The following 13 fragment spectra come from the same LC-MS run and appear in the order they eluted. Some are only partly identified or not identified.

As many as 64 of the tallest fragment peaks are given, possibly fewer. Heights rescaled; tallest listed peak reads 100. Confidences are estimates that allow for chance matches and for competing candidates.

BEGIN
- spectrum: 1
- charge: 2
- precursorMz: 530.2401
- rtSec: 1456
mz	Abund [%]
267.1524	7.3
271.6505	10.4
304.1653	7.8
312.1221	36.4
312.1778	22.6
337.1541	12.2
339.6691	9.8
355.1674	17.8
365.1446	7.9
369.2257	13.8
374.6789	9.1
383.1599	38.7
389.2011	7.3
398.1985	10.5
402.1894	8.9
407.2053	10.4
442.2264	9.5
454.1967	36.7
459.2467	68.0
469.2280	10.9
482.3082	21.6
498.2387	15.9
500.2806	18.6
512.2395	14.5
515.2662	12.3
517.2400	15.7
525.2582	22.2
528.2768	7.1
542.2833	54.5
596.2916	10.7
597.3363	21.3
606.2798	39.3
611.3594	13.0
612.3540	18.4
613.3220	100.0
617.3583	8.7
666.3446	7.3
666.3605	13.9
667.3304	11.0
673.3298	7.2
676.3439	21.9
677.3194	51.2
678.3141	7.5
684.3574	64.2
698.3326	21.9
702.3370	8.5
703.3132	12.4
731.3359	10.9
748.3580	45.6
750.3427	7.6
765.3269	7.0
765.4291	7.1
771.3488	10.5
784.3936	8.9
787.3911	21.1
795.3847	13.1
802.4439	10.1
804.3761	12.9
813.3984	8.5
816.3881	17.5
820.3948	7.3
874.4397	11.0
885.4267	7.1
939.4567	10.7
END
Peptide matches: {"[Glu->pyro-Glu]-EAEAAM[Oxidation]FHR": 0.55}
Ions assigned: 312.12 (b3), 312.18 (y2), 365.14 (b4-H2O), 374.68 (y6++), 383.16 (b4), 442.23 (y3-NH3), 454.20 (b5), 459.25 (y3), 498.24 (precursor-CH4SO++), 542.28 (y4-CH4SO), 606.28 (y4), 613.32 (y5-CH4SO), 677.32 (y5), 684.36 (y6-CH4SO), 731.34 (y6-NH3), 748.36 (y6), 813.40 (y7-CH4SO)

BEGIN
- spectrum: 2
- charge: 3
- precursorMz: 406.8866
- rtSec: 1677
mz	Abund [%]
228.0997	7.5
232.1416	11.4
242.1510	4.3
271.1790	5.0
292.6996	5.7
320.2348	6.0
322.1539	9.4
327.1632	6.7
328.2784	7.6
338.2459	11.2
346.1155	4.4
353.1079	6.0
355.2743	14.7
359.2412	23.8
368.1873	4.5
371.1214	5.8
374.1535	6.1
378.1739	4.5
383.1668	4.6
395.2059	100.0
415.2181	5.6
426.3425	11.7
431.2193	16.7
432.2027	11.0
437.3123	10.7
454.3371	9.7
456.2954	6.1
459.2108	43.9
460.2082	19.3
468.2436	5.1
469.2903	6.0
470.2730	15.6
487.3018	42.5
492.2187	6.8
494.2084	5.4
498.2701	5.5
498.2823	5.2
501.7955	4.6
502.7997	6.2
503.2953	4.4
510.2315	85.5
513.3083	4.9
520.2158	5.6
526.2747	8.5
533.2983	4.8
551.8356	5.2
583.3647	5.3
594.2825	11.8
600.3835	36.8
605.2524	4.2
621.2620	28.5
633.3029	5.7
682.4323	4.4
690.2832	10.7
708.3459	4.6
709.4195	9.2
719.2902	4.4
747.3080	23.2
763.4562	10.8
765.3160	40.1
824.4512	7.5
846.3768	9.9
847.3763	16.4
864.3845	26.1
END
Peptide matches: {"KLLVGSE[Dehydrated]DYGR": 0.65, "KLLVGS[Dehydrated]EDYGR": 0.25}
Ions assigned for the leading candidate: 232.14 (y2), 338.25 (b3-NH3), 355.27 (b3), 371.12 (int(GSE[Dehydrated]D)), 374.15 (y7-H2O++), 378.17 (y3-NH3), 383.17 (y7++), 395.21 (y3), 426.34 (a4), 437.31 (b4-NH3), 454.34 (b4), 492.22 (y4-H2O), 510.23 (y4), 621.26 (y5), 690.28 (y6-H2O), 709.42 (b7), 747.31 (y7-H2O), 765.32 (y7), 824.45 (b8), 846.38 (y8-H2O), 864.38 (y8)

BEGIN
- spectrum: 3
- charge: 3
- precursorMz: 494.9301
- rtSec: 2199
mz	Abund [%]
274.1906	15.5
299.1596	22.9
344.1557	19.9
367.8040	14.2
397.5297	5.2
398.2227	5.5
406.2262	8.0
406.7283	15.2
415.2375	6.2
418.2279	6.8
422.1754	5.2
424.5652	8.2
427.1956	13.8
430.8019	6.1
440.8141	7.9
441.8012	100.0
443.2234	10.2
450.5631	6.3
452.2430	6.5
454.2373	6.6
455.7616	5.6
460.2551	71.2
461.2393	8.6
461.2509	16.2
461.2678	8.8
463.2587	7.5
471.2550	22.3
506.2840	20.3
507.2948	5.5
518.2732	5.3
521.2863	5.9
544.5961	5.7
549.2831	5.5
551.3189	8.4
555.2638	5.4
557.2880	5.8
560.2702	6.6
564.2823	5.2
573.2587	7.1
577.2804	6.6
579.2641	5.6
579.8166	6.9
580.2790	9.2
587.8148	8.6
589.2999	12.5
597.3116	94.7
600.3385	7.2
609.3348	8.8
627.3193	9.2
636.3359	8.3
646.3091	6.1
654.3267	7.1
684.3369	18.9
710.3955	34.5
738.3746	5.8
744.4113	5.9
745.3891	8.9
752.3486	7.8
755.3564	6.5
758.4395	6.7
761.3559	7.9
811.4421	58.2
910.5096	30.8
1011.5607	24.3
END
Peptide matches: {"AGT[Dehydrated]PYTVTLHGEVR": 0.85}
Share of listed intensity explained: 50% | Order not fixed by the main ion series: A1-G2, G11-E12, V13-R14
Ions assigned: 274.19 (y2), 299.16 (y5++), 406.23 (y7++), 424.57 (y11+++), 443.22 (y4-NH3), 452.24 (y12+++), 455.76 (y8++), 460.26 (y4), 461.24 (int(PYTV)), 506.28 (y9++), 555.26 (b6-H2O), 580.28 (y5-NH3), 587.81 (y10++), 597.31 (y5), 636.34 (y11++), 654.33 (b7-H2O), 710.40 (y6), 811.44 (y7), 910.51 (y8), 1011.56 (y9)

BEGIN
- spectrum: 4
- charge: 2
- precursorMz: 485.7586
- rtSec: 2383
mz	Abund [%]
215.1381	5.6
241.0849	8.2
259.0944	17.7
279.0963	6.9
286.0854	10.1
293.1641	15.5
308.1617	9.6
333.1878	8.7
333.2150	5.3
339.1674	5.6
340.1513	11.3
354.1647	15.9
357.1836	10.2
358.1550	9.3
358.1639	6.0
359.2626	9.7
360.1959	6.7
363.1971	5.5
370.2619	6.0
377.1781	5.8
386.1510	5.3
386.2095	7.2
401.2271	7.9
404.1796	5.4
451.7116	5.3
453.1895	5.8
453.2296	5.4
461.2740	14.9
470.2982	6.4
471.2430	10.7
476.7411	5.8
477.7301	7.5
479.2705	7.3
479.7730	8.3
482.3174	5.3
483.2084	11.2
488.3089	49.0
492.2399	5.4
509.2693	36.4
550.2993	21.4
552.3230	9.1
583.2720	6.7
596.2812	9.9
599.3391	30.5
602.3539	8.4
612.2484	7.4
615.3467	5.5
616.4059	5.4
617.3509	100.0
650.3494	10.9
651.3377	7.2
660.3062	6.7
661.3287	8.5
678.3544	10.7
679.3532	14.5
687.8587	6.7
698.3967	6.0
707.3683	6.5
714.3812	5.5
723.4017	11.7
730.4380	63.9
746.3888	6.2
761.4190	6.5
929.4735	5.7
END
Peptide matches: {"[Glu->pyro-Glu]-EELEEVIK": 0.50}
Ions assigned: 241.08 (b2), 340.15 (int(EEV-H2O)), 354.16 (b3), 358.16 (int(EEV)), 359.26 (y3), 470.30 (y4-H2O), 471.24 (int(LEEV)), 483.21 (b4), 488.31 (y4), 599.34 (y5-H2O), 612.25 (b5), 617.35 (y5), 730.44 (y6)

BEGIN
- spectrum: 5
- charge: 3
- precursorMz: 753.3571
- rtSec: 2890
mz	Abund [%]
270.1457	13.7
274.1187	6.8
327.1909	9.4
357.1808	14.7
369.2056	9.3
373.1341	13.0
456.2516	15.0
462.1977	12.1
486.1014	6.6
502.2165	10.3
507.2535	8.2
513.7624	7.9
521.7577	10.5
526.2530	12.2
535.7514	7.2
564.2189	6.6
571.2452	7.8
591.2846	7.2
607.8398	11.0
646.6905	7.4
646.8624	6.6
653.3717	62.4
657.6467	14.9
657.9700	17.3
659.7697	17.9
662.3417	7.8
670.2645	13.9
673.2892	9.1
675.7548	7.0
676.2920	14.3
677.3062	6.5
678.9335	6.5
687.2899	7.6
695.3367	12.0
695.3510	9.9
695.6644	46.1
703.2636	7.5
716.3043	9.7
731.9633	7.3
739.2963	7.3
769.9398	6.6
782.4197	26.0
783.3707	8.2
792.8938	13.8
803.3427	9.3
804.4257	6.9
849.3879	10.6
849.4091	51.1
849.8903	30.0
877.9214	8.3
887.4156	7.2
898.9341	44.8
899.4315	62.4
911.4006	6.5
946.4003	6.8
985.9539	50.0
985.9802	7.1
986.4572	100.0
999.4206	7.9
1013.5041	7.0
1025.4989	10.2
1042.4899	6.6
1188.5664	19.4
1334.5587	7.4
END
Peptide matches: {"SSLC[Propionamide]VN[Deamidated]GSHIYNEEPQGPVR": 0.85}
Share of listed intensity explained: 50% | Order not fixed by the main ion series: G7-I10, N12-E13, P15-V19
Ions assigned: 270.15 (b3-H2O), 327.19 (y6++), 373.13 (int(NEE)), 462.20 (b4), 535.75 (b10++), 653.37 (y6), 676.29 (b6), 695.34 (y18+++), 716.30 (b7-NH3), 782.42 (y7), 783.37 (y14-NH3++), 803.34 (b14++), 849.39 (y15++), 898.93 (y16++), 899.43 (y16++ isotope), 985.95 (y17++), 986.46 (y17++ isotope), 1025.50 (y9), 1042.49 (b19++), 1188.57 (y10)

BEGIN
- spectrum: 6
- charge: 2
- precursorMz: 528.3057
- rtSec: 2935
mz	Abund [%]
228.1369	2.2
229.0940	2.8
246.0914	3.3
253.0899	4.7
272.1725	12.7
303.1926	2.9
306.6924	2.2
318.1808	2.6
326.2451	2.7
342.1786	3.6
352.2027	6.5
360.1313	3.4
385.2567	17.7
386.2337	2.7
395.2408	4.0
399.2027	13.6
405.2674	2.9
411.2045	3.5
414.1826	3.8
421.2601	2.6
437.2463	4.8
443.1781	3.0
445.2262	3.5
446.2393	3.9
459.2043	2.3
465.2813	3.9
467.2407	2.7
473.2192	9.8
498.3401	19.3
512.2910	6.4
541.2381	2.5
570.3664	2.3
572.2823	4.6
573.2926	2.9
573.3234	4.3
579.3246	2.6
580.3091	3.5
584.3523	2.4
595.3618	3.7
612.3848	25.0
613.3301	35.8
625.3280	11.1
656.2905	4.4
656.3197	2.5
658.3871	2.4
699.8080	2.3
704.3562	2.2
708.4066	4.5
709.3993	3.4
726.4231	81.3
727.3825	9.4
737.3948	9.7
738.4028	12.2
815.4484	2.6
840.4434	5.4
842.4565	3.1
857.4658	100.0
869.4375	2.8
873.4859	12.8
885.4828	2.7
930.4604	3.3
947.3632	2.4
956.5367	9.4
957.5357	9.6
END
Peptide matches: {"VVMNNILPR": 0.80, "VVMNNLLPR": 0.20}
Ions assigned for the leading candidate: 228.14 (int(NI)), 229.09 (int(NN)), 246.09 (int(MN)), 272.17 (y2), 306.69 (y5++), 342.18 (int(NNI)), 360.13 (int(MNN)), 385.26 (y3), 459.20 (int(VMNN)), 473.22 (int(MNNI)), 498.34 (y4), 541.24 (b5-NH3), 595.36 (y5-NH3), 612.38 (y5), 709.40 (y6-NH3), 726.42 (y6), 840.44 (y7-NH3), 857.47 (y7), 956.54 (y8), 957.54 (y8 isotope)

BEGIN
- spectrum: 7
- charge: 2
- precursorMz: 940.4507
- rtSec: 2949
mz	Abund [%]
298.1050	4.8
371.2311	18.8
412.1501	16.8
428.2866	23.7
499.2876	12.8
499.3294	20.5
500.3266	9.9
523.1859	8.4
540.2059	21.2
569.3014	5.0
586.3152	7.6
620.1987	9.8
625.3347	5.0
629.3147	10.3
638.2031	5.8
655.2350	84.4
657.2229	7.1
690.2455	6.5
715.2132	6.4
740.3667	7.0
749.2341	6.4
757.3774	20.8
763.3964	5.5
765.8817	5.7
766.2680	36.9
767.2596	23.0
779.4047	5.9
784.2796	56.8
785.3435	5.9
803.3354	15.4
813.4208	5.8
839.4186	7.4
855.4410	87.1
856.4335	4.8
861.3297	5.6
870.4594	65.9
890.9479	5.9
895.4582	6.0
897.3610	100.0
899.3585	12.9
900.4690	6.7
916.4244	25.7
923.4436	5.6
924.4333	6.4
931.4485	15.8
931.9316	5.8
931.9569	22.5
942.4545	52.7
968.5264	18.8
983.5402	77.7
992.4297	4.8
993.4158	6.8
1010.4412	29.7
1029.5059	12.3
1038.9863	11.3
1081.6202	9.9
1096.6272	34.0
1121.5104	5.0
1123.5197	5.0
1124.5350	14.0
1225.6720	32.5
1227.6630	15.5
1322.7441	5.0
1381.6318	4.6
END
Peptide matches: {"KLEEEQIILEDQNC[Trioxidation]K": 0.80}
Ions assigned: 298.11 (y2), 371.23 (b3), 412.15 (y3), 523.19 (y4-NH3), 540.21 (y4), 629.31 (b5), 638.20 (y5-NH3), 655.24 (y5), 757.38 (b6), 766.27 (y6-H2O), 767.26 (y6-NH3), 784.28 (y6), 870.46 (b7), 897.36 (y7), 931.45 (precursor-H2O++), 931.93 (precursor-NH3++), 931.96 (precursor-H2O++ isotope), 983.54 (b8), 992.43 (y8-H2O), 993.42 (y8-NH3), 1010.44 (y8), 1096.63 (b9), 1123.52 (y9), 1225.67 (b10)

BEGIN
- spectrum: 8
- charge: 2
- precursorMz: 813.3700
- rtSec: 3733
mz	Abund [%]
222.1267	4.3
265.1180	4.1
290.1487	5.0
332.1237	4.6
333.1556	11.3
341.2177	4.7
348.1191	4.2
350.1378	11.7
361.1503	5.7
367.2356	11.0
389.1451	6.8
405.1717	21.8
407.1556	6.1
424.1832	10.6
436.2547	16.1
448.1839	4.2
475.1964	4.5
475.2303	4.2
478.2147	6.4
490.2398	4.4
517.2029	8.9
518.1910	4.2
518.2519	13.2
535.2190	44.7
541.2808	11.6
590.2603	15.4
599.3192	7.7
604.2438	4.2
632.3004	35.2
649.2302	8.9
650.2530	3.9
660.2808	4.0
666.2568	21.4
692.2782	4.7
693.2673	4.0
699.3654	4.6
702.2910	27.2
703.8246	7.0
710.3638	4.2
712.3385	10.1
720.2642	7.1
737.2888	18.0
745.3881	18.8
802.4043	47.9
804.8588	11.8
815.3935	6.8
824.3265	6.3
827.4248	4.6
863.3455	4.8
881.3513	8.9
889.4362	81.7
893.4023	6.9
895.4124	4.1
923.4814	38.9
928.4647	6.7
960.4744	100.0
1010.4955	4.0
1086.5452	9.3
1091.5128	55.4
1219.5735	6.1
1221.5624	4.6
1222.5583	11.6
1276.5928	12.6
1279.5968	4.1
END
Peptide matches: {"SDFGQMASGLNIDDR": 0.99}
Share of listed intensity explained: 70% | Termini: one end was not made by the enzyme | Order not fixed by the main ion series: S1-D2, D14-R15
Ions assigned: 290.15 (y2), 332.12 (b3-H2O), 333.16 (int(FGQ)), 341.22 (int(LNI)), 350.14 (b3), 389.15 (b4-H2O), 405.17 (y3), 407.16 (b4), 448.18 (int(DFGQ)), 517.20 (b5-H2O), 518.19 (b5-NH3), 518.25 (y4), 535.22 (b5), 632.30 (y5), 649.23 (b6-NH3), 666.26 (b6), 703.82 (y13-NH3++), 712.34 (y13++), 720.26 (b7-NH3), 737.29 (b7), 745.39 (y6), 802.40 (y7), 804.86 (precursor-NH3++), 824.33 (b8), 863.35 (b9-H2O), 881.35 (b9), 889.44 (y8), 960.47 (y9), 1091.51 (y10), 1219.57 (y11), 1221.56 (b12), 1276.59 (y12)

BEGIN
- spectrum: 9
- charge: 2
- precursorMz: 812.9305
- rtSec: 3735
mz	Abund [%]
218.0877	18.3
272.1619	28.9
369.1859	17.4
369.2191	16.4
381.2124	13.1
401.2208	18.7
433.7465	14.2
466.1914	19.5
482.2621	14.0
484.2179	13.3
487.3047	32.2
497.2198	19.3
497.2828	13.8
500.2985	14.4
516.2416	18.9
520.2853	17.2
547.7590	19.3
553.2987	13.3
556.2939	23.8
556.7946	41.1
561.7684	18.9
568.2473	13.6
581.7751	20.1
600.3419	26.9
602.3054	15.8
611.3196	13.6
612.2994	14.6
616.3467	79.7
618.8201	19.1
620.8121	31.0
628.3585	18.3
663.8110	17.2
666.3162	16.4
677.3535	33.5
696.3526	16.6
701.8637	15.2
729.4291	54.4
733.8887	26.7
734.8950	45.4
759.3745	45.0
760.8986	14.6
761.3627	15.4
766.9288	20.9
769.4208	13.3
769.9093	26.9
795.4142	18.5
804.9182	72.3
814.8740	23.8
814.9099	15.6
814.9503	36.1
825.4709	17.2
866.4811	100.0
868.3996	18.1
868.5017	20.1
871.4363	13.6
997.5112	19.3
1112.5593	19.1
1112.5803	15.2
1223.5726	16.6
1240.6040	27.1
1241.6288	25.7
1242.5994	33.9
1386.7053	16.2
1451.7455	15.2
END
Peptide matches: {"SALLENMHIEQLAR": 0.99}
Share of listed intensity explained: 37% | Termini: one end was not made by the enzyme | Order not fixed by the main ion series: Q11-R14
Ions assigned: 272.16 (b3), 433.75 (y7++), 487.30 (y4), 556.29 (y9++), 612.30 (y10-NH3++), 616.35 (y5), 620.81 (y10++), 677.35 (y11++), 729.43 (y6), 733.89 (y12++), 759.37 (b7), 760.90 (y13-NH3++), 769.42 (y13++), 866.48 (y7), 997.51 (y8), 1223.57 (y10-NH3), 1240.60 (y10)

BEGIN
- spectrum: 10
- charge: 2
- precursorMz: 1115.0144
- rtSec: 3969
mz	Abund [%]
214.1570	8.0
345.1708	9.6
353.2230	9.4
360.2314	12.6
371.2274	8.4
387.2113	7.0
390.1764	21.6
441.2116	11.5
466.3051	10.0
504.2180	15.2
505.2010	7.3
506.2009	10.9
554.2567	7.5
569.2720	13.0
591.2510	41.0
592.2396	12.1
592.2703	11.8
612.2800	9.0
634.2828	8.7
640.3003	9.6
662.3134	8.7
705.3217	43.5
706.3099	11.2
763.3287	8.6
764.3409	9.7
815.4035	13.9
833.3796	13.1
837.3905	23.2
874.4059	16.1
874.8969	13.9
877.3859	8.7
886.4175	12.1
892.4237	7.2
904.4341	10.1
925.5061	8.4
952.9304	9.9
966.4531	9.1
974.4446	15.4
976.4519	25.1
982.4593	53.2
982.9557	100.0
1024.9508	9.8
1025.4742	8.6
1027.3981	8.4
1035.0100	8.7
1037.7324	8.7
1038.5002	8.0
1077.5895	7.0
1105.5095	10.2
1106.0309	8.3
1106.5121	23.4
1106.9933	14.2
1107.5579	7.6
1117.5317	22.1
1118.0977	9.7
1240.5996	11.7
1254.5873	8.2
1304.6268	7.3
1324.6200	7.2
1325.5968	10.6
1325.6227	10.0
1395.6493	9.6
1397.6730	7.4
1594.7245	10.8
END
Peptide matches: {"YTPSGQAGAAASESLFVSNHAY via the M+1 peak": 0.80}
Ions assigned: 390.18 (y3), 441.21 (int(PSGQA)), 504.22 (y4), 591.25 (y5), 634.28 (b6), 705.32 (b7), 833.38 (b9), 837.39 (y7), 886.42 (b10-H2O), 982.46 (y20++), 982.96 (y20++ isotope), 1105.51 (precursor-H2O++), 1324.62 (y12), 1325.62 (y12 isotope), 1395.65 (y13), 1594.72 (y16)

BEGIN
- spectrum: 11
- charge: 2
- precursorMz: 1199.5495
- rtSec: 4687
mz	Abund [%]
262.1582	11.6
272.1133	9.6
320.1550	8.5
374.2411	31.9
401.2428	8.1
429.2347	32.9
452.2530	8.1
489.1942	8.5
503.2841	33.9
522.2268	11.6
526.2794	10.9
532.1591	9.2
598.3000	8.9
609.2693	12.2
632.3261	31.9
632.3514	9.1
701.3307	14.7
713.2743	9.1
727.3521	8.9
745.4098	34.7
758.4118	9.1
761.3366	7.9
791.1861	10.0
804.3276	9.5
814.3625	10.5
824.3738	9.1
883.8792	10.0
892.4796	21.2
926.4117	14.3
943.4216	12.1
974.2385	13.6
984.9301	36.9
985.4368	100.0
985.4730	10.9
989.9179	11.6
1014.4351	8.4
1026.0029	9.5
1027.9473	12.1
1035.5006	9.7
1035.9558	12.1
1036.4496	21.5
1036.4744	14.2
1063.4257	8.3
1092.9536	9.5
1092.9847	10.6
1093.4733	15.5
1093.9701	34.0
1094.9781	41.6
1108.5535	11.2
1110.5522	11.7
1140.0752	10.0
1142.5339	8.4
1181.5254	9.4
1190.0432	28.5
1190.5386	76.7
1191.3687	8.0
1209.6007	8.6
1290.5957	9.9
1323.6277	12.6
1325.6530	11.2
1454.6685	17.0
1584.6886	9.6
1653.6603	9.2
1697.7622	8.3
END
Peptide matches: {"IVDTPC[Propionamide]NEMNTDTFLEEINK via the M+1 peak": 0.75, "IVDTPC[Propionamide]N[Deamidated]EMNTDTFLEEINK": 0.05}
Ions assigned for the leading candidate: 374.24 (y3), 401.24 (a4), 429.23 (b4), 503.28 (y4), 526.28 (b5), 632.33 (y5), 745.41 (y6), 892.48 (y7), 943.42 (b8), 984.93 (y16++), 985.44 (y16++ isotope), 1092.98 (y18++), 1108.55 (y9), 1190.04 (precursor-H2O++), 1190.54 (precursor-NH3++), 1209.60 (y10), 1323.63 (y11), 1454.67 (y12), 1697.76 (y14)

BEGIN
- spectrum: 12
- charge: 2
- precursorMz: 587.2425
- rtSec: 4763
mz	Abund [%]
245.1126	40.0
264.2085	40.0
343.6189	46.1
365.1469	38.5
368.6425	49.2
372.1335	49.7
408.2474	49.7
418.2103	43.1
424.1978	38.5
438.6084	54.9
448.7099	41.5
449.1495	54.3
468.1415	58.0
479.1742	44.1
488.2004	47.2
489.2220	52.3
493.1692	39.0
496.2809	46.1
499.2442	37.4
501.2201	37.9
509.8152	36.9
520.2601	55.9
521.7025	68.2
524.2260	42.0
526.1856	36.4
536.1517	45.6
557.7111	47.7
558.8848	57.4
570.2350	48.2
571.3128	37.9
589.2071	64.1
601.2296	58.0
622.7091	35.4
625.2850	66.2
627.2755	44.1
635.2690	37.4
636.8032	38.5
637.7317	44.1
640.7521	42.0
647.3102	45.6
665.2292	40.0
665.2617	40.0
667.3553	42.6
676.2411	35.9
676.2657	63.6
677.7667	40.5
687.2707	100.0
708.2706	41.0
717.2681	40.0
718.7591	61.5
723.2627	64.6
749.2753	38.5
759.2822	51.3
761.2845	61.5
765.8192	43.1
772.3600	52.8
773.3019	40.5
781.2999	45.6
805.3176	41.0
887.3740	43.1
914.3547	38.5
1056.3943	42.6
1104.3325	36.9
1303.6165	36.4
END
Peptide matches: unknown

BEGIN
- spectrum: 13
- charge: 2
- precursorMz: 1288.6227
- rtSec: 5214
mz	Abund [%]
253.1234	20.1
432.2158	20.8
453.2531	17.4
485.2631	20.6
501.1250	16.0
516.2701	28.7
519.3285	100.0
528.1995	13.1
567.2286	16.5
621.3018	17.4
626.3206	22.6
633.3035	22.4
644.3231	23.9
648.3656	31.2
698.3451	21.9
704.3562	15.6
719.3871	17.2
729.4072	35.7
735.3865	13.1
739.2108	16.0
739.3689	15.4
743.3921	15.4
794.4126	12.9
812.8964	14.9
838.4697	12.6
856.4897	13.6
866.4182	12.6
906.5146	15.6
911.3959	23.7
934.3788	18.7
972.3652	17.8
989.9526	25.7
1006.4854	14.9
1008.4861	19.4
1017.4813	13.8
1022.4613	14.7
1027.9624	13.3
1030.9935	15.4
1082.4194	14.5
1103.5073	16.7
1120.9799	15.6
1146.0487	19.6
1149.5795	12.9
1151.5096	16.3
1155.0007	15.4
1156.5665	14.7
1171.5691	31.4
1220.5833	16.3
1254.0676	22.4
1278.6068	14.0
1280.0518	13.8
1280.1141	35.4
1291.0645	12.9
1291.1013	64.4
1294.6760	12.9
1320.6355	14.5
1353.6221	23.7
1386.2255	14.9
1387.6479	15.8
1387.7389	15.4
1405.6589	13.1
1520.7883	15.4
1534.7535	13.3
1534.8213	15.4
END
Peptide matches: {"ISSLDQLVEGESYVC[Trioxidation]GSIEPFKK": 0.35}
Ions assigned: 516.27 (b5), 519.33 (y4), 626.32 (b6-H2O), 644.32 (b6), 648.37 (y5), 838.47 (b8-H2O), 856.49 (b8), 1030.99 (y18++), 1171.57 (b11), 1280.11 (precursor-NH3++), 1387.65 (y12-H2O), 1405.66 (y12)

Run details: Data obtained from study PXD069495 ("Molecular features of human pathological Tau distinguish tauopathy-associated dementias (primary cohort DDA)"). The biological material was derived from Homo sapiens. Recorded for this sample: material: cerebral cortex; clinical group: chronic traumatic encephalopathy; extract: sarkosyl-insoluble fraction. Proteins were subjected to digestion with trypsin. The spectra were recorded on timsTOF Pro.